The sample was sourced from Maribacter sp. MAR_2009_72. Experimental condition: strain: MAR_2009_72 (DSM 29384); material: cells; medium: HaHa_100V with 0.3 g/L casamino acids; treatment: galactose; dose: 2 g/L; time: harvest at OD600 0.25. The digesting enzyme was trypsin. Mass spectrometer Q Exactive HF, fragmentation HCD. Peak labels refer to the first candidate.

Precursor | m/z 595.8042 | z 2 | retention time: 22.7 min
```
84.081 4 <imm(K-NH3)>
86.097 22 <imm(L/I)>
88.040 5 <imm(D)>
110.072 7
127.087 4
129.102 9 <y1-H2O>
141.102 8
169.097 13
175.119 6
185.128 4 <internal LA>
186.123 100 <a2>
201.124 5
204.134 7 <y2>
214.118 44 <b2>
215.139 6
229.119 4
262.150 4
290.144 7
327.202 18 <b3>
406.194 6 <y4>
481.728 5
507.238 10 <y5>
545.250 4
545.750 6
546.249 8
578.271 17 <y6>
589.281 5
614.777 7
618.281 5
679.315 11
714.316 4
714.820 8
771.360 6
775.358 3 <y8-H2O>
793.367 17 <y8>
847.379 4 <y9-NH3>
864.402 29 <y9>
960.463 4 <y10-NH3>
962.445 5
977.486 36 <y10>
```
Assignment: NVLANTATSDGK
Match probability: 0.99
Lower-ranked matches: none
PTMs: none; Molecular formula: C48H83N15O20; Calculated monoisotopic mass: 1189.5939 Da; Precursor error: -0.0 ppm; Share of listed intensity explained: 71%; Bonds covered: 7 of 11; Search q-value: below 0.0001; Observed mass: 1189.594 Da; Residues the ladder does not order: N1-V2, N5-T6, S9-D10, G11-K12